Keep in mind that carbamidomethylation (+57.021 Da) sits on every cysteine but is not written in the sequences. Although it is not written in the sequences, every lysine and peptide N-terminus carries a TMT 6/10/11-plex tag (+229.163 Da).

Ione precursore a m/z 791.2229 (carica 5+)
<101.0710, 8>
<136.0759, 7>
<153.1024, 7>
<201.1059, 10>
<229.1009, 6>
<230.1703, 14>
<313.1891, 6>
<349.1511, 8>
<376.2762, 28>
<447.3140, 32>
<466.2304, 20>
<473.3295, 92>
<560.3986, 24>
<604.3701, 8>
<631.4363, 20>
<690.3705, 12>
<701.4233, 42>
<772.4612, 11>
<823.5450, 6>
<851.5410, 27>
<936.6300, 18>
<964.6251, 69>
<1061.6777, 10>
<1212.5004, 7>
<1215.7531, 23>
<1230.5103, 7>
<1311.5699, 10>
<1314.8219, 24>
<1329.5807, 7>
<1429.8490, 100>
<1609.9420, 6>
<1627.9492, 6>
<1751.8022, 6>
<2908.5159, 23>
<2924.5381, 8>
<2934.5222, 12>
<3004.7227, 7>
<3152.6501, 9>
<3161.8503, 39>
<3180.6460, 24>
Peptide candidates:
- KYTLPPGVDPTQVSSSLSPEGTLTVEAPMPK, carrying a calcium ion in place of two protons (+37.947 Da) at an undetermined site (about even)
Measured neutral mass: 3951.078 Da
Peak annotations: 101.0710: immonium Q; 136.0759: immonium Y; 201.1059: int. PM-28; 229.1009: int. PM; 230.1703: intact tag; 376.2762: y1; 466.2304: int. PPGVD; 473.3295: y2; 604.3701: y3; 701.4233: y4; 772.4612: y5; 823.5450: a3; 851.5410: b3; 936.6300: a4; 964.6251: b4; 1061.6777: b5; 1215.7531: b7; 1314.8219: b8; 1429.8490: b9; 1609.9420: b11-18; 1627.9492: b11; 2934.5222: b24-18; 3152.6501: a26; 3180.6460: b26

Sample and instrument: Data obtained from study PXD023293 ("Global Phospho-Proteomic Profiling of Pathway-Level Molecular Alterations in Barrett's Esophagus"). The material is from Homo sapiens. The protein sample was treated with trypsin for digestion. The instrument used was Q Exactive HF-X. Processing: isotope clusters collapsed and converted to charge 1; other peaks left as measured.